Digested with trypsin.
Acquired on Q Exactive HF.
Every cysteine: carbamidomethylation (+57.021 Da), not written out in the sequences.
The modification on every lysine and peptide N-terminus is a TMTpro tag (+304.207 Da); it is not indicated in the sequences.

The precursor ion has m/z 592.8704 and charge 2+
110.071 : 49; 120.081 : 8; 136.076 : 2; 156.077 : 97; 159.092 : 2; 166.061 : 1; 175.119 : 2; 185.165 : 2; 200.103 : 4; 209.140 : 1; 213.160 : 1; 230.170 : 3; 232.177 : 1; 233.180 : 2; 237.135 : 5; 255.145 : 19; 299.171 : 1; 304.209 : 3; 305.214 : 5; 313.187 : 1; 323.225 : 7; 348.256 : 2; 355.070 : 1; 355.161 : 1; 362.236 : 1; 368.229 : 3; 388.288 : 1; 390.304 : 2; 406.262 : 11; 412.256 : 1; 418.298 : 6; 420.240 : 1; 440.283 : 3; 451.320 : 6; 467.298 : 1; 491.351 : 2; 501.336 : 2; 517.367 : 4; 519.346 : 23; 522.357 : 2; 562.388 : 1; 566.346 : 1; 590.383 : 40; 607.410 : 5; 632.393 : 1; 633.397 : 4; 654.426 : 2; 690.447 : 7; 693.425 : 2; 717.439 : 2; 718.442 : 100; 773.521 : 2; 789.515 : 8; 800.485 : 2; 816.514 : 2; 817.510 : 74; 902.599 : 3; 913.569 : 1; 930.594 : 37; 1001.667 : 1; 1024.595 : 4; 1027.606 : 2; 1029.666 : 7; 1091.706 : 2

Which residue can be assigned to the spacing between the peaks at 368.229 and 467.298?
They sit 99.069 apart, and that matches valine (V) (residue mass 99.068).

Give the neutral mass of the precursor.
Mass (neutral) 1183.726 Da, computed as (m/z − 1.00728) × 2.

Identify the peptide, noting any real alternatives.
TIAQVLVH
Reliability: 0.99
Not ruled out: none close

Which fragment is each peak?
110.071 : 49 [H immonium]; 120.081 : 8 [?]; 136.076 : 2 [?]; 156.077 : 97 [y1]; 159.092 : 2 [?]; 166.061 : 1 [?]; 175.119 : 2 [?]; 185.165 : 2 [internal VL-CO]; 200.103 : 4 [internal AQ]; 209.140 : 1 [?]; 213.160 : 1 [internal VL]; 230.170 : 3 [?]; 232.177 : 1 [?]; 233.180 : 2 [?]; 237.135 : 5 [y2-H2O]; 255.145 : 19 [y2]; 299.171 : 1 [internal AQV]; 304.209 : 3 [?]; 305.214 : 5 [cleaved tag]; 313.187 : 1 [internal IAQ]; 323.225 : 7 [?]; 348.256 : 2 [?]; 355.070 : 1 [?]; 355.161 : 1 [?]; 362.236 : 1 [?]; 368.229 : 3 [y3]; 388.288 : 1 [?]; 390.304 : 2 [?]; 406.262 : 11 [b1]; 412.256 : 1 [internal IAQV]; 418.298 : 6 [?]; 420.240 : 1 [?]; 440.283 : 3 [internal QVLV]; 451.320 : 6 [?]; 467.298 : 1 [y4]; 491.351 : 2 [a2]; 501.336 : 2 [b2-H2O]; 517.367 : 4 [?]; 519.346 : 23 [b2]; 522.357 : 2 [?]; 562.388 : 1 [a3]; 566.346 : 1 [?]; 590.383 : 40 [b3]; 607.410 : 5 [?]; 632.393 : 1 [?]; 633.397 : 4 [?]; 654.426 : 2 [?]; 690.447 : 7 [a4]; 693.425 : 2 [?]; 717.439 : 2 [?]; 718.442 : 100 [b4]; 773.521 : 2 [?]; 789.515 : 8 [a5]; 800.485 : 2 [b5-NH3]; 816.514 : 2 [?]; 817.510 : 74 [b5]; 902.599 : 3 [a6]; 913.569 : 1 [b6-NH3]; 930.594 : 37 [b6]; 1001.667 : 1 [a7]; 1024.595 : 4 [?]; 1027.606 : 2 [?]; 1029.666 : 7 [b7]; 1091.706 : 2 [?]